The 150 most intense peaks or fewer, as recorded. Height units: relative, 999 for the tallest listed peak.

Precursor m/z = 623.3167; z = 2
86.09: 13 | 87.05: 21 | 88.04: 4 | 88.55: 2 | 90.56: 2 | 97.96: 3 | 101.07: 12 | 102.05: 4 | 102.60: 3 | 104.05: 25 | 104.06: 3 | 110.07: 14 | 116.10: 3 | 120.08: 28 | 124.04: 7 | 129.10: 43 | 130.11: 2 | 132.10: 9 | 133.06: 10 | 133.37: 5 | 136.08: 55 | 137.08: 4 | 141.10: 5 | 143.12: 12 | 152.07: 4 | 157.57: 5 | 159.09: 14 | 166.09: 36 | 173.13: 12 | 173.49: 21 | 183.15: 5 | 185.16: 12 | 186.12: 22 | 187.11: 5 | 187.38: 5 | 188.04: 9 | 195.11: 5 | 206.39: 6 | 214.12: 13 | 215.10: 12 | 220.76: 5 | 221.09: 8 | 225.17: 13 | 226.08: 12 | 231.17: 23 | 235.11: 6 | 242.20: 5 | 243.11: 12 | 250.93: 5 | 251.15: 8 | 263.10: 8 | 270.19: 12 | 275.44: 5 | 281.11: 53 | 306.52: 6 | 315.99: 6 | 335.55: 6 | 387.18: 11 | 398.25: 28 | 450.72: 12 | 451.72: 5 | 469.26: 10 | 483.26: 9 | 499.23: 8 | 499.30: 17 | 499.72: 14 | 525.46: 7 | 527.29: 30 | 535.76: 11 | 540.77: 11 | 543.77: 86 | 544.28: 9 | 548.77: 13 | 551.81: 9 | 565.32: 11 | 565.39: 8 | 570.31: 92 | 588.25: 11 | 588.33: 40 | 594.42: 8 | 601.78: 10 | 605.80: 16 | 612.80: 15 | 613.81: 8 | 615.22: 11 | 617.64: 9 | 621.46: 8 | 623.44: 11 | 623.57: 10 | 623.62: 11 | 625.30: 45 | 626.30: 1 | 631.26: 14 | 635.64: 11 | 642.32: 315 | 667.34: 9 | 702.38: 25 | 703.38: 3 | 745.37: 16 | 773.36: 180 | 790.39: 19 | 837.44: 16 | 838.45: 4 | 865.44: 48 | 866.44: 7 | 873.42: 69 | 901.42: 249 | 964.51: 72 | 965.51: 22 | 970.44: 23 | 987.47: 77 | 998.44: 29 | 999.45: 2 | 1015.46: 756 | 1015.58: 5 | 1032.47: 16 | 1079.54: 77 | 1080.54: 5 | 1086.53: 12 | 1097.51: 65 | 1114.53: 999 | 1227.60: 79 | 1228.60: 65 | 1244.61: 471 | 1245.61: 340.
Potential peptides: {"RLQEDMQNVL": "confident, 99%"}
Modifications: none | Monoisotopic mass: 1244.6183 Da | Precursor mass error: +0.4 ppm | Bonds covered: 8 of 9 | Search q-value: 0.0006 | Protein: Acyl-CoA-binding domain-containing protein 5 (ACBD5, Q5T8D3) | Residues: 455-464 | Protein's organism: Homo sapiens | Observed mass: 1244.619 Da
Fragment matches: 132.10 (y1+ +L), 231.17 (y2+ +V), 270.19 (b2+ +RL), 398.25 (b3+ +Q), 527.29 (b4+ +E), 642.32 (b5+ +D), 773.36 (b6+ +M), 387.18 (b6++), 901.42 (b7+ +Q), 1015.46 (b8+ +N), 1114.53 (b9+ +V), 625.30 (b5-NH3+), 998.44 (b8-NH3+), 499.23 (b8-H2O++), 499.72 (b8-NH3++), 1097.51 (b9-NH3+), 548.77 (b9-H2O++), 242.20 (a2+), 499.30 (a4+), 745.37 (a6+), 873.42 (a7+), 987.47 (a8+), 1086.53 (a9+), 186.12 (NV-CO internal), 214.12 (NV internal), 243.11 (QN internal), 87.05 (N immonium), 88.04 (D immonium), 101.07 (Q immonium), 102.05 (E immonium), 104.05 (M immonium), 626.30 (b5-NH3+ isotope), 999.45 (b8-NH3+ isotope)

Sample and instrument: The biological source of the sample is Homo sapiens. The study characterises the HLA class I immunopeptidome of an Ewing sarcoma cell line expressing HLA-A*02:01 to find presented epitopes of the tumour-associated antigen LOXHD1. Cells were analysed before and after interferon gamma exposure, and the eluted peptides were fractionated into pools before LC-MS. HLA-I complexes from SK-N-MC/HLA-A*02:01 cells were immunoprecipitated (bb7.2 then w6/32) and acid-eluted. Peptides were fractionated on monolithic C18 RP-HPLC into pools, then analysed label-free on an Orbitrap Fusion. Protease: none. The peptides were measured on Orbitrap Fusion.